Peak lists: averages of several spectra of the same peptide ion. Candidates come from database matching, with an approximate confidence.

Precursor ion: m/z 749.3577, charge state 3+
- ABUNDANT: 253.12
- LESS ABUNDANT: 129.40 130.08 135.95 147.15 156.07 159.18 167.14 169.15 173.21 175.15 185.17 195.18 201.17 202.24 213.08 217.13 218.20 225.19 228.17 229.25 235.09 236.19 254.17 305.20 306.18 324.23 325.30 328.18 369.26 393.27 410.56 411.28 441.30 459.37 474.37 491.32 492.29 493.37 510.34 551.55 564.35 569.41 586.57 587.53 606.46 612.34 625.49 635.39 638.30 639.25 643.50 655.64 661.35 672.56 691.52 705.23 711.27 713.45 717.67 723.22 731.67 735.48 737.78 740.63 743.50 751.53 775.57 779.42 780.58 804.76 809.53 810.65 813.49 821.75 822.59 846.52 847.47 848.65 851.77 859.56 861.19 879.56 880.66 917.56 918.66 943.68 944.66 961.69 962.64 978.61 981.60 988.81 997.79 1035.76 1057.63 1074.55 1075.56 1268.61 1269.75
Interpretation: DHASVQINIGHLDANGLYDGH
Estimated probability: 0.99
Formula: C96H144N30O33; Monoisotopic mass: 2245.0512 Da; Explained intensity: 41%; Protein match: Small ribosomal subunit protein eS21 (RPS21, Q41852); Location: 28-48; Protein's organism: Zea mays; Order taken from the database: D1-H2, G16-L17
Fragment matches:
- Y immonium, 135.95
- y1, 156.07
- y2-H2O, 195.18
- y2, 213.08
- a2, 225.19
- b2-H2O, 235.09
- b2, 253.12
- b3-H2O, 306.18
- b3, 324.23
- y3, 328.18
- b4, 411.28
- y4, 491.32
- b5, 510.34
- y11++, 606.46
- b6, 638.30
- b12++, 643.50
- y6, 661.35
- y13++, 691.52
- b7, 751.53
- y7, 775.57
- y8, 846.52
- y9 or y18++, 961.69
- b9, 978.61
- y19++, 997.79
- y10, 1074.55
- y10 isotope, 1075.56
- y12, 1268.61
- y12 isotope, 1269.75

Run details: Taxon: Zea mays. Fragmentation used: HCD. The fragment scans are low resolution (about ±0.5 m/z).